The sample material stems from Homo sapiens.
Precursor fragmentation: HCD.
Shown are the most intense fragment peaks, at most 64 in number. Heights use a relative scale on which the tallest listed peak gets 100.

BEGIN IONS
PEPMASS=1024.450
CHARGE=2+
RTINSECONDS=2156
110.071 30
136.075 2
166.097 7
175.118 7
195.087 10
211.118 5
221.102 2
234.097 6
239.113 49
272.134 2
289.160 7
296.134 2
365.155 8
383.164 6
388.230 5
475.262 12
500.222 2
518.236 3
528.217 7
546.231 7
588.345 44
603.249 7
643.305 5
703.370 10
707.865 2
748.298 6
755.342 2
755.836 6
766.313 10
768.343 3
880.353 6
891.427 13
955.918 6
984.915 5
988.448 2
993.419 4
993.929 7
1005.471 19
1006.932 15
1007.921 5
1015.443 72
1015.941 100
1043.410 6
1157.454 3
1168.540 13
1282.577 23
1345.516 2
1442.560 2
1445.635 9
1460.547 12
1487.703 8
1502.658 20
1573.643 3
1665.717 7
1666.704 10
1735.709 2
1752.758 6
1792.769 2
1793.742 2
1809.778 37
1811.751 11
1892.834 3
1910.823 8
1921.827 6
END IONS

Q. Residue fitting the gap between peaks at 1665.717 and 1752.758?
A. Gap 87.041: serine (S), residue mass 87.032.

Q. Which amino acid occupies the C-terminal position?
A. Arginine, R.

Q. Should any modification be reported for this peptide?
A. No.

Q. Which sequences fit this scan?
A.
1. HTGSYGYNYNGMDLSVNR (confidence 0.99)

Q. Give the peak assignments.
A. imm. H at 110.071 | imm. Y at 136.075 | y1 at 175.118 | a2 at 211.118 | b2-18 at 221.102 | b2 at 239.113 | y2-17 at 272.134 | y2 at 289.160 | b3 at 296.134 | b4-18 at 365.155 | b4 at 383.164 | y3 at 388.230 | y4 at 475.262 | a5 at 518.236 | b5-18 at 528.217 | b5 at 546.231 | y5 at 588.345 | b6 at 603.249 | y6 at 703.370 | b7-18 at 748.298 | b7 at 766.313 | b8 at 880.353 | y8 at 891.427 | y17^2 at 955.918 | y9-17 at 988.448 | y9 at 1005.471 | prec-18^2 at 1015.443 | prec-17^2 at 1015.941 | b9 at 1043.410 | b10 at 1157.454 | y10 at 1168.540 | y11 at 1282.577 | b12 at 1345.516 | y12 at 1445.635 | b13 at 1460.547 | y13 at 1502.658 | b14 at 1573.643 | y14 at 1665.717 | y15-17 at 1735.709 | y15 at 1752.758 | y16-17 at 1792.769 | y16 at 1809.778 | y17-18 at 1892.834 | y17 at 1910.823

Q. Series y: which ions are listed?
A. y1, y2, y3, y4, y5, y6, y8, y9, y10, y11, y12, y13, y14, y15, y16 and y17.

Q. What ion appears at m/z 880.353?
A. mz=880.353; ion=b8; description=the first 8 residues (HTGSYGYN), charge 1+

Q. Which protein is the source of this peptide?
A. Homeobox protein Hox-B5 (HOXB5, P09067), residues 41 to 58.